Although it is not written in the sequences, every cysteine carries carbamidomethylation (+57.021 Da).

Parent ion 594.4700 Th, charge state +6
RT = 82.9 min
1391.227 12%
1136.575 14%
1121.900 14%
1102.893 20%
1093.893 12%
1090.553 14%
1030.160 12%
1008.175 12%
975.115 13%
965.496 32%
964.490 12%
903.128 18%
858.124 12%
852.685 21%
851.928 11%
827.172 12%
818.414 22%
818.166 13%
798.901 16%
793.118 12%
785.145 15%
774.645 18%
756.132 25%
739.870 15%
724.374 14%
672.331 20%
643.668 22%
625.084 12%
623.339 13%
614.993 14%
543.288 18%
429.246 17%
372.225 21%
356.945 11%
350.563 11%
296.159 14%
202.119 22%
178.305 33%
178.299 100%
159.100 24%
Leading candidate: SPGLGGGEGGSHGVIQDLSILHQHVQQQPAQHHR
How sure: 60%
Other possibilities: something unlisted, 40%
Fragment annotation: {"z1+": 159.100, "c2+": 202.119, "c18++": 818.414, "c4+": 372.225, "c8+": 672.331, "c7+": 543.288, "c5+": 429.246, "z2+": 296.159, "z16++": 964.490}

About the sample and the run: The sample material stems from Homo sapiens. The study develops sample preparation that preserves labile ester-linked modifications to detect aspartate/glutamate mono-ADP-ribosylation by PARP1 and its removal by PARG. These runs are mono-ADP-ribose peptide enrichments (AbD43647 antibody) from H2O2-treated HPF1 knockout U2OS cells, prepared as whole cell lysate or nuclear soluble fraction and acquired with HCD- or ETD-based methods. The sample: strain: U2OS; material: cells; genotype: HPF1 knockout; treatment: hydrogen peroxide; dose: 2 mM; time: 10 min; extract: nuclear soluble fraction, mono-ADP-ribose peptide enrichment. The digestion used trypsin. MS/MS on Orbitrap Fusion Lumos, fragmentation by ETD.